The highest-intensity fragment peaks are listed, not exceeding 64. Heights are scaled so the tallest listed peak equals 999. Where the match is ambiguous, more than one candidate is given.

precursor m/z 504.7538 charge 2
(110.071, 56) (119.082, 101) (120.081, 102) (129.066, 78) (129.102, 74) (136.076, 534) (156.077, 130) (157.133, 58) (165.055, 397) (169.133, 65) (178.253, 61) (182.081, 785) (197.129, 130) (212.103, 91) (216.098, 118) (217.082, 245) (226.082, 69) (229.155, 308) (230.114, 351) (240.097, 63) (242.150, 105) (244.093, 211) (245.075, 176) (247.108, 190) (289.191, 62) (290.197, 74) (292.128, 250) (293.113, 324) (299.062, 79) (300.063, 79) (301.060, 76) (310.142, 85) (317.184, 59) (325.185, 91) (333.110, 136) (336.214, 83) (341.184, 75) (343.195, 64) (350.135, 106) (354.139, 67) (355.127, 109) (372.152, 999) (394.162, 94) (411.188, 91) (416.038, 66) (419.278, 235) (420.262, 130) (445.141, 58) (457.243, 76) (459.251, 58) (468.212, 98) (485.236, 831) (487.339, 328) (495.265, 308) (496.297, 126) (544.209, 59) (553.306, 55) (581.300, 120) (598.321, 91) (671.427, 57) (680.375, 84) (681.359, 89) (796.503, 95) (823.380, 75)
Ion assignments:
  182.08 y1 +Y
  310.14 y2 +Q
  411.19 y3 +T
  244.09 b2 +NE
  372.15 b3 +Q
  485.24 b4 +L
  598.32 b5 +I
  292.13 y2-H2O
  293.11 y2-NH3
  394.16 y3-NH3
  226.08 b2-H2O
  354.14 b3-H2O
  355.13 b3-NH3
  468.21 b4-NH3
  581.30 b5-NH3
  681.36 b6-H2O
  216.10 a2
  457.24 a4
  212.10 int. TQ-H2O
  230.11 int. TQ
  242.15 int. QL
  136.08 immonium Y
Sequence: NEQLITQY
Estimated probability: 65%
Next best: NEQLLTQY [35%]
Observed mass: 1007.493 Da

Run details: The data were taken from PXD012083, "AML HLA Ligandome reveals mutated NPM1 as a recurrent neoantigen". The biological source of the sample is Homo sapiens. The sample: clinical group: acute myeloid leukemia; extract: HLA-bound peptides (immunoprecipitation). The spectra come from peptides that were not subjected to protease digestion. The method of fragmentation was HCD.